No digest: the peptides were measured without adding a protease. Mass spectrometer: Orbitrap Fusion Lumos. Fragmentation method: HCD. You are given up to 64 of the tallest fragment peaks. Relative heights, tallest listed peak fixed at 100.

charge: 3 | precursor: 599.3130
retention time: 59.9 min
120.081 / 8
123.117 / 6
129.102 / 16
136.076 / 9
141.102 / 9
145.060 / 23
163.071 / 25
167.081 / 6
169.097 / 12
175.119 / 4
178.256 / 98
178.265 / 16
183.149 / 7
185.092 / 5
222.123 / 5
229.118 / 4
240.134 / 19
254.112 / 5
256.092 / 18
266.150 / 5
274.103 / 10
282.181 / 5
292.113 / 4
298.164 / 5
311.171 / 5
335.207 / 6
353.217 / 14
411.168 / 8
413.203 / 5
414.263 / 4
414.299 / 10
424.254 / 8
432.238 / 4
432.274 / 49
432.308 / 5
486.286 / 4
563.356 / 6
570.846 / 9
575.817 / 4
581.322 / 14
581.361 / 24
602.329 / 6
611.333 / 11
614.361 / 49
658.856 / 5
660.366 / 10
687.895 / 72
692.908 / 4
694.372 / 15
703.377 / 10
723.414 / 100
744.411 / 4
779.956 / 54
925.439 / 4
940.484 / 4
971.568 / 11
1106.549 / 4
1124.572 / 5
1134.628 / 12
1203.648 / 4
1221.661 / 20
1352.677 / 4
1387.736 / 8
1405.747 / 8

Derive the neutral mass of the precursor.
Multiplying (m/z − 1.00728) by 3 gives a neutral mass of 1794.917 Da.

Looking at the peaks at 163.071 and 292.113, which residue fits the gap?
A difference of 129.042 is observed; it matches glutamate (E), residue mass 129.043.

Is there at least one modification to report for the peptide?
No, nothing to report.

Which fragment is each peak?
136.076 [Y immonium]; 141.102 [a(2)]; 145.060 [y(2)-H2O]; 163.071 [y(2)]; 169.097 [b(2)]; 274.103 [y(3)-H2O]; 282.181 [b(3)]; 292.113 [y(3)]; 413.203 [int(PSVE)]; 486.286 [b(9)++]; 602.329 [b(11)-H2O++]; 611.333 [b(11)++]; 694.372 [b(13)-H2O++]; 703.377 [b(13)++]; 971.568 [b(9)]; 1134.628 [b(10)]; 1203.648 [b(11)-H2O]; 1221.661 [b(11)]; 1387.736 [b(13)-H2O]; 1405.747 [b(13)]

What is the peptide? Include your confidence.
* APITGYRIVYSPSVEGS (99%)

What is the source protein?
Fibronectin (FN1, P02751), residues 836 to 852.

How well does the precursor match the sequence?
Error +1.1 ppm vs. calculated m/z 599.3123.

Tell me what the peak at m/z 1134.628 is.
m/z 1134.628, ion b(10), the first 10 residues (APITGYRIVY), charge 1+.